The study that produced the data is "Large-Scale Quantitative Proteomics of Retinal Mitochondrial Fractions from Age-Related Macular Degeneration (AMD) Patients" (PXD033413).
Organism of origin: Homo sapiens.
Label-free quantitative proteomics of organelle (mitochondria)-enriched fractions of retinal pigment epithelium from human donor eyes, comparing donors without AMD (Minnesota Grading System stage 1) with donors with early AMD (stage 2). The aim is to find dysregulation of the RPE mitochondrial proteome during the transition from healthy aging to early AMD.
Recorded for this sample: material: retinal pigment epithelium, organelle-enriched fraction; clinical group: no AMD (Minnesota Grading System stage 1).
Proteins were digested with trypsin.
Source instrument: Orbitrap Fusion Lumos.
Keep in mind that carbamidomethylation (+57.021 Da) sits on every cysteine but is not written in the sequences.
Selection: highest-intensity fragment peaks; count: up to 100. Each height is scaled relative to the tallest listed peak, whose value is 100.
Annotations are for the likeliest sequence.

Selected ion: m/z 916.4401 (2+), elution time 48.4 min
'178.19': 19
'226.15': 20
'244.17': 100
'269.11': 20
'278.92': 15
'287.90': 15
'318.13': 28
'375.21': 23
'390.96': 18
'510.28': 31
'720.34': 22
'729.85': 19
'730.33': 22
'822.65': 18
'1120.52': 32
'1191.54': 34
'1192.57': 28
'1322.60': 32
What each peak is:
244.17,y2
1191.54,y11
1322.60,y12
1120.52,y10
510.28,b4
375.21,y3
720.34,b13-H2O++
730.33,y13++
269.11,MH internal
226.15,y2-H2O
Suggested sequence: KLMHMADTIEEGTMPK, very likely, 90%
Mods: none
Elemental formula: C77H130N20O25S3
Calculated mass: 1830.8678 Da
Mass error: -1.2 ppm
Cleavages seen: 6 of 15
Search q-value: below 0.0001
From protein: Guanine nucleotide-binding protein G(t) subunit alpha-1 (GNAT1, P11488)
Position in protein: 102-117
Protein's organism: Homo sapiens
Measured neutral mass: 1830.866 Da